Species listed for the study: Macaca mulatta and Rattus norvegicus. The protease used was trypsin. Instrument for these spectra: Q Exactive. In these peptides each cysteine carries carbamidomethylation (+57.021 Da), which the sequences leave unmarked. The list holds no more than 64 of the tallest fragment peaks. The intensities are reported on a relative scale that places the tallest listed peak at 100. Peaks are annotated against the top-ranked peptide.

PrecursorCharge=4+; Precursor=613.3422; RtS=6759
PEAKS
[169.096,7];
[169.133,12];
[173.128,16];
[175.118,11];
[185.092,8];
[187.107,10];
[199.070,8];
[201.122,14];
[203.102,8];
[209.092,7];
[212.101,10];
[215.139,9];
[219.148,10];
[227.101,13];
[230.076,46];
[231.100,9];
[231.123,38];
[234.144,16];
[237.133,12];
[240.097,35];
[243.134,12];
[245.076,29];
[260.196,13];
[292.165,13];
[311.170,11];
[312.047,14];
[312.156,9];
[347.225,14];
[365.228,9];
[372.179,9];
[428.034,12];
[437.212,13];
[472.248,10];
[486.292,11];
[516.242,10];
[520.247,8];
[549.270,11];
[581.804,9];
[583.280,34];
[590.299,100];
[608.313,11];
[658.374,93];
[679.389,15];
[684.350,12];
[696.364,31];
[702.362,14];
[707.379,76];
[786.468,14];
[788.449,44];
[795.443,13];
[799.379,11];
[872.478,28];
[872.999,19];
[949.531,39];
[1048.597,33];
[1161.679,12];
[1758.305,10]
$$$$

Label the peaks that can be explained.
590.299 b5-H2O
658.374 y6
707.379 b6
230.076 b2
949.531 y8
1048.597 y9
872.478 y17++
234.144 y2
173.128 internal-LS-CO
679.389 a6
201.122 internal-LS
786.468 y7
347.225 y3
292.165 internal-YK
795.443 y15++
1161.679 y10
237.133 internal-HV
608.313 b5
311.170 internal-VPGG
187.107 internal-SV
212.101 internal-PGG
312.156 internal-PVD
365.228 internal-KHV
169.096 internal-SV-H2O

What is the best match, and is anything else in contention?
DNIKHVPGGGSVQIVYKPVDLSK (0.99)

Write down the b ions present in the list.
b2, b5 and b6.